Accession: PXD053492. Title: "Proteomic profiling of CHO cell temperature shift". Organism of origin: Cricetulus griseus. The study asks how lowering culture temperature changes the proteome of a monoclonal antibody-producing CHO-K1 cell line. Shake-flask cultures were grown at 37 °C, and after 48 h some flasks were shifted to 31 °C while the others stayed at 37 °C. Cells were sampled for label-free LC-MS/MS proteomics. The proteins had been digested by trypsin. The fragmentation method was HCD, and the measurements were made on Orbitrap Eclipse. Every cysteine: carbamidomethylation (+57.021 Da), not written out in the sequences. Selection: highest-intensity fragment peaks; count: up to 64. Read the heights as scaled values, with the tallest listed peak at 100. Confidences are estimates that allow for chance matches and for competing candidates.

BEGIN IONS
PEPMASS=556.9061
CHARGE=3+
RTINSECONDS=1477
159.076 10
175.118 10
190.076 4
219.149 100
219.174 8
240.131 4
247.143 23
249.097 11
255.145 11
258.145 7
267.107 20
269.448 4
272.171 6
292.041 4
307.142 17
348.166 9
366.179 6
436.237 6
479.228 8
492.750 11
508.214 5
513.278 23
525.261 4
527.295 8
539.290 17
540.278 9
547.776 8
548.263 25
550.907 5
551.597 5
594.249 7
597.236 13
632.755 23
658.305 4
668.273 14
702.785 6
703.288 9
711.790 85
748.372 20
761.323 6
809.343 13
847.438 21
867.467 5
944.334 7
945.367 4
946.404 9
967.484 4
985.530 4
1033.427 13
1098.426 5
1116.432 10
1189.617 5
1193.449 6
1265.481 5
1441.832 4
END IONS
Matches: {"FVSAACSHSQDTACK": "99%"}
Molecular formula: C67H105N21O25S2; Monoisotopic mass: 1667.7032 Da; Precursor error: -4.0 ppm; Protein's organism: Cricetulus griseus; Neutral mass: 1667.696 Da; Residues whose order the peaks leave open: S9-Q10, T12-A13, C14-K15
Matched peaks: 159.076 = int SA; 219.149 = a2; 247.143 = b2; 258.145 = int VSA; 307.142 = y2; 479.228 = y4; 508.214 = y9-H2O(2+); 550.907 = precursor-H2O(3+); 594.249 = y5; 597.236 = y10(2+); 632.755 = y11(2+); 668.273 = y12(2+); 702.785 = y13-H2O(2+); 703.288 = y13-H2O(2+) 13C; 711.790 = y13(2+); 761.323 = y14(2+); 809.343 = y7; 946.404 = y8; 1033.427 = y9